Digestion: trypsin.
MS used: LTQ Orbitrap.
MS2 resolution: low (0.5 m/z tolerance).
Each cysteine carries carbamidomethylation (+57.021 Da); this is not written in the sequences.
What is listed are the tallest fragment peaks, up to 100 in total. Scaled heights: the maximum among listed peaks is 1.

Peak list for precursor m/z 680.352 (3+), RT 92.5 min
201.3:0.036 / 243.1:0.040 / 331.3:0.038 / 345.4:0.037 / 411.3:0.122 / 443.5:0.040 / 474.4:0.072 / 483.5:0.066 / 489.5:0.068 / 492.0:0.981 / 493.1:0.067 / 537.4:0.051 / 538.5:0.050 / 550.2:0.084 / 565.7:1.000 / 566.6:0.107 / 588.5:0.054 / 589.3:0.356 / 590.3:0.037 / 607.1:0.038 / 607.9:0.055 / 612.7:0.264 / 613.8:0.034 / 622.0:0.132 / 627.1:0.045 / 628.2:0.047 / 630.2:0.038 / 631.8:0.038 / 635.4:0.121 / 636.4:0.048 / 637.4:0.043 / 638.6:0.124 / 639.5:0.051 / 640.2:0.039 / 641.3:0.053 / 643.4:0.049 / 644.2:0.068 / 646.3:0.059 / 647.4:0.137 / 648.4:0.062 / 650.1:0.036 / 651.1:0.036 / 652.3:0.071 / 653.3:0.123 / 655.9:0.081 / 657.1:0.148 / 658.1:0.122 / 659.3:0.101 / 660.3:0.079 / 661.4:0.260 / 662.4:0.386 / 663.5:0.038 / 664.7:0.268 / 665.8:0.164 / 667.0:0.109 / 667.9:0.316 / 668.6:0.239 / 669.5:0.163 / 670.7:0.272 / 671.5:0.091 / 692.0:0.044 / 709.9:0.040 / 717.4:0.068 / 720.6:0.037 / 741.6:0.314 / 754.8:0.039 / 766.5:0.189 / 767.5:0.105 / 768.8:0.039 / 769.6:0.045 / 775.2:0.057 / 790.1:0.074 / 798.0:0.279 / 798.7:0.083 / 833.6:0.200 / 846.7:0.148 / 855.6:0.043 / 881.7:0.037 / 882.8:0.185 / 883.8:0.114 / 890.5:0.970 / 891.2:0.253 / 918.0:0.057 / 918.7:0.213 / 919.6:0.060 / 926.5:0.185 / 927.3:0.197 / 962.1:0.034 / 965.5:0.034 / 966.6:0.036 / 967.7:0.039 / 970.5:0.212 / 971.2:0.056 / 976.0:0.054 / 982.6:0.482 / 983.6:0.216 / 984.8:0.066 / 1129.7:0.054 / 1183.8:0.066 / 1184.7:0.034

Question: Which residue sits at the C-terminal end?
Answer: That is lysine (K).

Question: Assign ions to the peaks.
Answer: 474.4 y4, 635.4 y11(2+), 692.0 y12(2+), 741.6 y13(2+), 798.0 y14(2+), 833.6 y15(2+), 890.5 y16(2+), 970.5 y17(2+), 662.4 b12-H2O(2+)

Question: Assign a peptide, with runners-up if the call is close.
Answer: VCNALVLLQCVASHPETK
Chance of being right: 0.99
Alternative assignments: none close

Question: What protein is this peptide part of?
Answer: Protein CAF40 (CAF40, P53829), residues 174 to 191.

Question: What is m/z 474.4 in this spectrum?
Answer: m/z 474.4 corresponds to y4, i.e. the last 4 residues (PETK), charge 1+.

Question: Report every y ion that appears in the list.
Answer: y4, y11, y12, y13, y14, y15, y16 and y17.